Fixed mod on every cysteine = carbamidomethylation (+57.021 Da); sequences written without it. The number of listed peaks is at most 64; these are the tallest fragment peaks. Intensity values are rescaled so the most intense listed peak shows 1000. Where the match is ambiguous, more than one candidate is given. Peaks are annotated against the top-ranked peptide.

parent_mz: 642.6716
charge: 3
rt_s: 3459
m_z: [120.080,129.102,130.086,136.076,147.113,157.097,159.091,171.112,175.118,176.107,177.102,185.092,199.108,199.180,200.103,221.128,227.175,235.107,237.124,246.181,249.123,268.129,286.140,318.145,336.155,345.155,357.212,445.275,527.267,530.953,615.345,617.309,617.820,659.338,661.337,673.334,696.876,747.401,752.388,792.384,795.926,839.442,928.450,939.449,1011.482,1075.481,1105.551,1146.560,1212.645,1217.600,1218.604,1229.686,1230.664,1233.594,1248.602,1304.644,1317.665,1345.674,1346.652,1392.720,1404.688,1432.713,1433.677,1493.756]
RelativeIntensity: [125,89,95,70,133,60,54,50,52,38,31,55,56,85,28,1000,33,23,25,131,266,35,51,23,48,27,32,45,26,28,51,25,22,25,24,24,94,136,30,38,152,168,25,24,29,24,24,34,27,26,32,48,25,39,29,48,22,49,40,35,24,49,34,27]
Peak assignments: 147.11 y1 +K, 246.18 y2 +V, 445.28 y4 +AQ, 1229.69 y11, 615.35 y11++, 696.88 y12++ +Y, 747.40 y13++ +T, 795.93 y14++ +P, 530.95 y14+++, 839.44 y15++ +S, 249.12 b2 +TF, 336.16 b3 +S, 129.10 y1-H2O, 130.09 y1-NH3, 357.21 y3-NH3, 318.15 b3-H2O, 221.13 a2, 157.10 int SP-CO, 171.11 int GL, 185.09 int SP, 199.11 int PT, 199.18 int LL-CO, 200.10 int AQ, 227.18 int LL, 235.11 int FS, 268.13 int SPT-H2O, 286.14 int SPT, 120.08 imm F, 136.08 imm Y
Sequence: TFSPTYGLLRN(deam)TEAQVK, probability 95%
Molecular formula: C86H136N22O28
Theoretical neutral mass: 1924.9894 Da
Precursor error: +1.8 ppm
Cleavages seen: 8 of 16
Protein match: Synemin (SYNM, O15061)
Position in protein: 427-443
Precursor neutral mass: 1924.993 Da
Residues whose order the peaks leave open: T1-F2, G7-E13, A14-Q15

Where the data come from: Sample origin: Homo sapiens. Enzymatic digestion was performed using trypsin. The fragments were produced by HCD.